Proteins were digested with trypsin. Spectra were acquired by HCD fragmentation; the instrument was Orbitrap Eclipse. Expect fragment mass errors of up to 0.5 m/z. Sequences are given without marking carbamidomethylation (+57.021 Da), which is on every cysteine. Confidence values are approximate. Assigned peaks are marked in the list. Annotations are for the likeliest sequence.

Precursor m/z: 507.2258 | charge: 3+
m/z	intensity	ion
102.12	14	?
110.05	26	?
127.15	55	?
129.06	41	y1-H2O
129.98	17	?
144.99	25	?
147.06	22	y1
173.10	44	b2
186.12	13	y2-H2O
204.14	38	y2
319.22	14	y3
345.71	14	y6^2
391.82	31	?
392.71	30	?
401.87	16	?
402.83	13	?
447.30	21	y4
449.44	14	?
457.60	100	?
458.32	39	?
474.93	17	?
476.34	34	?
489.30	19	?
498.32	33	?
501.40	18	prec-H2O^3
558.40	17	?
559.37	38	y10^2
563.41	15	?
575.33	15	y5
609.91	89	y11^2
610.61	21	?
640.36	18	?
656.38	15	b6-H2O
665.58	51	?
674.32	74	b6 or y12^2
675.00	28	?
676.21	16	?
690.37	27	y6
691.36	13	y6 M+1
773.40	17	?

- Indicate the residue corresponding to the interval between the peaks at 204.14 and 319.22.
  It works out to 115.08, which fits aspartate (D) (residue mass 115.03).

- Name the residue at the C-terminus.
  Residue: lysine (K).

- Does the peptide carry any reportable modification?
  The answer is no.

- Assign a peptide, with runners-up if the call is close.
  GDETDRGVDQQDGK, 99%